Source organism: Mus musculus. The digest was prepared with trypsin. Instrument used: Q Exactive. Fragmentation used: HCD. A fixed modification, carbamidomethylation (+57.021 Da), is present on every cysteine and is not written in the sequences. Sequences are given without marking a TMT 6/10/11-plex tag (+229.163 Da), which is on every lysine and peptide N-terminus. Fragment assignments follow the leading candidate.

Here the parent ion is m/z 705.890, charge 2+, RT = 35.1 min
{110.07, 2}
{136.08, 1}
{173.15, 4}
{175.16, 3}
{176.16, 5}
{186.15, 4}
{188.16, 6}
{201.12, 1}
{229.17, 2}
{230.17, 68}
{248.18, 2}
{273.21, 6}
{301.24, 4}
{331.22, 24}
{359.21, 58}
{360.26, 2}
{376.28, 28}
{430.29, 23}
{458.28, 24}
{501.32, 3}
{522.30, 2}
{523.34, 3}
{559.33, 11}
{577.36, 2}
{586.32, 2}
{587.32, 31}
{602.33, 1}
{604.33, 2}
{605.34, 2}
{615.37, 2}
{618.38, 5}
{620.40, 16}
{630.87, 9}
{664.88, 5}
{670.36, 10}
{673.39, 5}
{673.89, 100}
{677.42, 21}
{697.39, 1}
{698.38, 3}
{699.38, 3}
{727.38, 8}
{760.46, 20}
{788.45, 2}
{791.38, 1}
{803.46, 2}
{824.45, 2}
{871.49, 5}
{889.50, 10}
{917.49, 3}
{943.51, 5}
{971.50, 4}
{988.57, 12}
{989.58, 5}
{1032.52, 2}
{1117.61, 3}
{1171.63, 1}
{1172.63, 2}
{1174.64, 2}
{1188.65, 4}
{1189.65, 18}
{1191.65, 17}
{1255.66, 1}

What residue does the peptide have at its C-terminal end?
K, lysine.

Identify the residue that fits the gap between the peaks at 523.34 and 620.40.
They sit 97.06 apart, and that matches proline (P) (residue mass 97.05).

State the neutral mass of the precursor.
Computed: 1409.765 Da. Method: (m/z − 1.00728) × 2.

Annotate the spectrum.
376.28 y1 +K | 523.34 y2 +F | 620.40 y3 +P | 677.42 y4 +G | 824.45 y5 +M[Oxidation] | 359.21 b1 +E | 458.28 b2 +V | 587.32 b3 +E | 791.38 b5 +M[Oxidation]G | 760.46 y5-CH4SO | 889.50 y6-CH4SO | 988.57 y7-CH4SO | 670.36 b4-CH4SO | 727.38 b5-CH4SO | 971.50 b7-CH4SO | 331.22 a1 | 430.29 a2 | 559.33 a3 | 673.89 precursor-CH4SO(2+) | 230.17 whole tag

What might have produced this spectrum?
EVEM[Oxidation]GPFK
Match confidence: 99%

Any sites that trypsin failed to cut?
Zero missed sites.

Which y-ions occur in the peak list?
y1, y2, y3, y4 and y5.

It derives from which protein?
Cullin-associated NEDD8-dissociated protein 2 (Cand2, Q6ZQ73), residues 1069 to 1076; the same sequence is also encoded elsewhere (other genes: 1).

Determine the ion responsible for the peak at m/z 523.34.
m/z 523.34 is due to y2, that is, the last 2 residues (FK), charge 1+.